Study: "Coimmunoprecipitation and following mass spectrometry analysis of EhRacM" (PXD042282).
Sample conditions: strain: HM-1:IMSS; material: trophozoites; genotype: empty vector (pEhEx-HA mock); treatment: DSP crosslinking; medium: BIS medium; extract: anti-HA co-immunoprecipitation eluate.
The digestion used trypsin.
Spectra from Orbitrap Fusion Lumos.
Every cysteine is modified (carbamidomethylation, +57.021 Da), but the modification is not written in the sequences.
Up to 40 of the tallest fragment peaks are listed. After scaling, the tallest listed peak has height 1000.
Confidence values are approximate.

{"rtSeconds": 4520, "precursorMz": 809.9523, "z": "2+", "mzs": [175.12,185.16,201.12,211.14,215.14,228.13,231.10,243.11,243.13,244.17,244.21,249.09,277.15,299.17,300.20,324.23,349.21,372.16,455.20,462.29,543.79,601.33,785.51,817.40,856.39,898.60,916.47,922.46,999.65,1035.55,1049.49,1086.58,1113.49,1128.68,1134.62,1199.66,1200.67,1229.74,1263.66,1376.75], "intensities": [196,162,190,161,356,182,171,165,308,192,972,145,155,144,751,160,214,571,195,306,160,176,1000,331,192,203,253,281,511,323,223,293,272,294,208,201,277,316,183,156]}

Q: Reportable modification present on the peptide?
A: Affirmative: oxidation on M3.

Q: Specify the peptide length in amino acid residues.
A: Its length is 14 residues.

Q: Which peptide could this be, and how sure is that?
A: ELM(ox)TETLPLILTTK, probability 99%

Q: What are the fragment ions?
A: 349.21 is y3, 462.29 is y4, 785.51 is y7, 898.60 is y8, 999.65 is y9, 1128.68 is y10, 1229.74 is y11, 243.13 is b2, 372.16 is b3-18, 215.14 is a2, 324.23 is internal LPL

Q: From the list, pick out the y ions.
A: y3, y4, y7, y8, y9, y10 and y11.

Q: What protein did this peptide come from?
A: Cullin, putative (EHI_148160, C4LSY6), residues 250 to 263.

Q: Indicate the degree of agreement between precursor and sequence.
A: Against the calculated m/z of 809.9522, the error is +0.1 ppm.